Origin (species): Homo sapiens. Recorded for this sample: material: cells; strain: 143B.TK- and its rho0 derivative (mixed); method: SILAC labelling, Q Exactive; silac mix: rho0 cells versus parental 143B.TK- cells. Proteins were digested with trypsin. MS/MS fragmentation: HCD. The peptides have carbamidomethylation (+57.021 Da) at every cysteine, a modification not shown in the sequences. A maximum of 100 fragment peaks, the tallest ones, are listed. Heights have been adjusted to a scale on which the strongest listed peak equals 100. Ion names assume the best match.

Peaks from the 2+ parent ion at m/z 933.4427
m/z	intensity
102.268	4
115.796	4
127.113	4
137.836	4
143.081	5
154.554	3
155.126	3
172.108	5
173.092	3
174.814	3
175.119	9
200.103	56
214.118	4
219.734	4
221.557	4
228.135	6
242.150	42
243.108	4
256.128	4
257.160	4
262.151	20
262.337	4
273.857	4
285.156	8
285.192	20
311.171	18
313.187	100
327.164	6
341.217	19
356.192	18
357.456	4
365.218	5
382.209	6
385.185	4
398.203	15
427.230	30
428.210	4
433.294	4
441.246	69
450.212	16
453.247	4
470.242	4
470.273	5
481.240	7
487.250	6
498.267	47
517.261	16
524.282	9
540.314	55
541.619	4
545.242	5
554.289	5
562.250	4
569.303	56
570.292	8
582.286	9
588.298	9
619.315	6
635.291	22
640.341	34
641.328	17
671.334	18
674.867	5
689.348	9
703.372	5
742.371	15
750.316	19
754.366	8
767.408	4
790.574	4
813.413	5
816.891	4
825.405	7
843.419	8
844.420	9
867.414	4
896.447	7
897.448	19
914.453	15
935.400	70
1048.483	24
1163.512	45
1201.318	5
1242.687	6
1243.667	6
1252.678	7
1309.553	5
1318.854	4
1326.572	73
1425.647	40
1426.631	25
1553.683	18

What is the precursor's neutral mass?
1864.871 Da = 2 × (m/z − 1.00728).

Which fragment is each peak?
175.12 [y1 +R], 262.15 [y2 +S], 450.21 [y4 +GM], 635.29 [y6 +GQ], 750.32 [y7 +D], 935.40 [y9 +GQ], 1048.48 [y10 +L], 1163.51 [y11 +D], 1326.57 [y12 +Y], 1425.65 [y13 +V], 200.10 [b2 +(carb)-GV], 313.19 [b3 +I], 441.25 [b4 +Q], 540.31 [b5 +V], 703.37 [b6 +Y], 1309.55 [y12-NH3], 914.45 [b8-NH3], 172.11 [a2], 285.19 [a3], 228.14 [internal QV], 242.15 [internal IQ], 243.11 [internal GQG], 341.22 [internal VIQ]

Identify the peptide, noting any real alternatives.
(carb)-GVIQVYDLGQDGQGMSR (confidence 99%)

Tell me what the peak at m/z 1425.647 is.
Ion: y13. m/z: 1425.647. Corresponds to the last 13 residues (VYDLGQDGQGMSR), charge 1+.

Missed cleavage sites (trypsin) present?
The peptide contains none.